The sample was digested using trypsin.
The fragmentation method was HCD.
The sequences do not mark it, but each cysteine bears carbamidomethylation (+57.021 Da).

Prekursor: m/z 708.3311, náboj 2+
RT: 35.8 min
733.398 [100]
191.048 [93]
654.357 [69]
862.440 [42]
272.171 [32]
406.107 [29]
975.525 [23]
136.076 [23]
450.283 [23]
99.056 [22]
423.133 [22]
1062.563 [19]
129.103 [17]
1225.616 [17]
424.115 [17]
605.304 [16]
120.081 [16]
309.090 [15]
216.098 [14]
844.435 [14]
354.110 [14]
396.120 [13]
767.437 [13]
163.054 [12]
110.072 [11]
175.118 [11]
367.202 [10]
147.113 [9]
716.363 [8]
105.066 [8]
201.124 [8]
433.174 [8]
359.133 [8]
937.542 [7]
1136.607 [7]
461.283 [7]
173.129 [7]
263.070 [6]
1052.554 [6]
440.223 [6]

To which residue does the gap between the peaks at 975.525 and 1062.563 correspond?
A difference of 87.038 is observed; it matches serine (S), residue mass 87.032.

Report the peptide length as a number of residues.
It has 11 residues.

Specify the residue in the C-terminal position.
The residue is lysine (K).

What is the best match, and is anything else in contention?
[+43.0058]-M[+15.9949]YSIEPADRFK
Posterior probability: 0.90

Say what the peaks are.
* 120.081 = Imm-F
* 129.103 = y1-H2O
* 136.076 = Imm-Y
* 147.113 = y1
* 163.054 = a1
* 173.129 = int. SI-CO
* 191.048 = b1
* 201.124 = int. SI
* 354.110 = b2
* 367.202 = y6^2
* 423.133 = b3-H2O
* 440.223 = int. PADR
* 450.283 = y3
* 733.398 = y6
* 844.435 = y7-H2O
* 862.440 = y7
* 975.525 = y8
* 1062.563 = y9
* 1225.616 = y10

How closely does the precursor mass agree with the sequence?
Computed m/z 708.3348, giving -5.3 ppm error.